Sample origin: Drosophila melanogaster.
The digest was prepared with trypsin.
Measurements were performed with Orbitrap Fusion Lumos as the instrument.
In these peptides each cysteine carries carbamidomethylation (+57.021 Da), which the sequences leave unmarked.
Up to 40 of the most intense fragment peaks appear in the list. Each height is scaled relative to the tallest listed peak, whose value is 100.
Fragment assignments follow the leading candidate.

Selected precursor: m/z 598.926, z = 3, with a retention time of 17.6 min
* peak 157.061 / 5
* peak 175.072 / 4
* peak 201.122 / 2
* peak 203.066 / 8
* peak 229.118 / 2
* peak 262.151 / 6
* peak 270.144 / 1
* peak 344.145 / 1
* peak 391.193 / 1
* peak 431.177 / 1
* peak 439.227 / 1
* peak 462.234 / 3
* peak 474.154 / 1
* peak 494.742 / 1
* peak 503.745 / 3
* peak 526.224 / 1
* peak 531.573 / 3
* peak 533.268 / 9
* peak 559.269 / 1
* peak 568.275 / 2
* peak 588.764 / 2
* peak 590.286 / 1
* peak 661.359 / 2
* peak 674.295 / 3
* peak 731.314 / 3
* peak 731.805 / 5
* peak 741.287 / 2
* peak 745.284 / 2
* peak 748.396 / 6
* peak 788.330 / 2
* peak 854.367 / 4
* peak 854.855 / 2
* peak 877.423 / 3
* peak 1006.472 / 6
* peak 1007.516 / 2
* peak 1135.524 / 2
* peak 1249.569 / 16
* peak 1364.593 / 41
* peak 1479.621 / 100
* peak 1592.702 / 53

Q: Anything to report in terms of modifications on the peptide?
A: No reportable modification.

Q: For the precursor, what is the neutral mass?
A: Neutral mass = 3 × (m/z − 1.00728) = 1793.756 Da.

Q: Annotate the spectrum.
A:
262.15 → y2 +SR
391.19 → y3 +E
462.23 → y4 +A
533.27 → y5 +A
661.36 → y6 +K
748.40 → y7 +S
439.23 → y8++ +E
1006.47 → y9 +E
503.75 → y9++
1135.52 → y10 +E
1249.57 → y11 +N
1364.59 → y12 +D
1479.62 → y13 +D
1592.70 → y14 +L
531.57 → y14+++
854.37 → y15++ +D
203.07 → b2 +SD
431.18 → b4 +LD
494.74 → y9-H2O++
674.30 → y12-NH3++
731.31 → y13-H2O++
731.81 → y13-NH3++
175.07 → a2
201.12 → internal DL-CO
229.12 → internal DL
344.15 → internal DLD

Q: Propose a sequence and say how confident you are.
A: SDLDDNEEESKAAESR, probability 0.99